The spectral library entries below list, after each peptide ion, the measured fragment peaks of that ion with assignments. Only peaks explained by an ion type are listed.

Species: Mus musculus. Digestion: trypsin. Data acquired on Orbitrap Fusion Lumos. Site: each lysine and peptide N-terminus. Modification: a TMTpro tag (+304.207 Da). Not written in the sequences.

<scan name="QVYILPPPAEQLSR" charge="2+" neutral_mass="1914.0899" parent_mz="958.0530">
<peak_mz>175.118 305.214 363.202 405.277 433.272 492.244 503.293 504.346 532.341 667.409 695.404 780.492 800.425 808.487 880.452 897.478 921.571 977.506 994.531 1107.612 1220.696 1383.760 1482.825</peak_mz>
<i>14.9 19.3 5.9 14.6 79.9 6.4 18.2 10.8 44.0 12.1 66.8 8.7 5.8 50.8 10.8 16.8 36.0 23.1 100.0 20.8 13.0 14.6 5.9</i>
<ion>"y1" "whole tag" "int. PPPA" "a1" "b1" "int. PPPAE" "y4" "a2" "b2" "a3" "b3" "a4" "y7" "b4" "y8-NH3" "y8" "b5" "y9-NH3" "y9" "y10" "y11" "y12" "y13"</ion>
</scan>
Match confidence: 0.99

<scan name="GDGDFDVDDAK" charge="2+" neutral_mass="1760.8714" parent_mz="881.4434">
<peak_mz>305.214 362.235 451.319 477.263 522.357 637.384 649.309 752.408 796.381 851.479 911.403 1010.482 1125.503 1240.523 1311.572</peak_mz>
<i>54.2 34.3 57.2 53.9 100.0 40.8 61.2 23.1 25.6 34.7 97.4 28.2 33.9 66.6 16.0</i>
<ion>"whole tag" "b1" "y1" "b2" "y2" "y3" "b4" "y4" "b5" "y5" "b6" "b7" "b8" "b9" "b10"</ion>
</scan>
Match confidence: 0.99

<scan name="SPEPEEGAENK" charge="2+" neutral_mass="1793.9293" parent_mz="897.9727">
<peak_mz>199.107 227.102 305.214 356.145 364.251 392.246 451.320 565.362 590.347 613.246 618.341 694.405 765.442 822.463 844.437 933.495 951.505 973.478 1030.500 1101.536 1159.589 1177.600 1230.575 1344.622 1403.696</peak_mz>
<i>4.9 13.6 33.0 9.5 20.6 100.0 25.6 31.6 17.3 5.1 55.7 21.5 9.9 34.4 13.4 4.3 19.3 15.2 5.9 9.4 6.5 75.8 9.8 6.5 38.9</i>
<ion>"int. PE-CO" "int. PE" "whole tag" "int. EPE" "a1" "b1" "y1" "y2" "a3" "int. PEEGAE" "b3" "y3" "y4" "y5" "b5" "y6-H2O" "y6" "b6" "b7" "b8" "y8-H2O" "y8" "b9" "b10" "y10"</ion>
</scan>
Match confidence: 0.99